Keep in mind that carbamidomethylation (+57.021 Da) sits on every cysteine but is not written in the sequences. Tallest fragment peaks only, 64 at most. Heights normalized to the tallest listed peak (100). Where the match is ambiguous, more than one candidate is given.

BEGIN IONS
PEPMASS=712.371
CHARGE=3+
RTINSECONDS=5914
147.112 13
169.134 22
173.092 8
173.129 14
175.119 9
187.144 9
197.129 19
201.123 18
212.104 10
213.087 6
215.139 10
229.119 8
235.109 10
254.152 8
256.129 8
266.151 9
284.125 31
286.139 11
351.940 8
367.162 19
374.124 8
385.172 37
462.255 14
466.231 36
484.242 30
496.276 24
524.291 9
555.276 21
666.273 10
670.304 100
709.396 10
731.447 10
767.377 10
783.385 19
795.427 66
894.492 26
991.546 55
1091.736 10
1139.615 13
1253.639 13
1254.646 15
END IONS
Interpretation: [+26.0157]-EQTVADLVDFPVSFVESVK - fairly high
Calculated mass: 2134.0834 Da
Bond coverage: 12 of 18
Order not fixed by the main ion series: E1-Q2, D9-F10, S13-V15, E16-V18
Identified fragments:
147.112	y1
169.134	PV-CO internal
173.129	TV-CO internal
197.129	PV internal
201.123	TV internal
229.119	DL internal
235.109	SF internal
256.129	a2
284.125	b2
286.139	VAD internal
367.162	b3-H2O
385.172	b3
462.255	y4
466.231	b4-H2O
484.242	b4
496.276	y9++
555.276	b5
670.304	b6
783.385	b7
795.427	y7
894.492	y8
991.546	y9
1253.639	y11
1254.646	y11 13C

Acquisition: Proteins were proteolysed with trypsin. The experiment used HCD for fragmentation.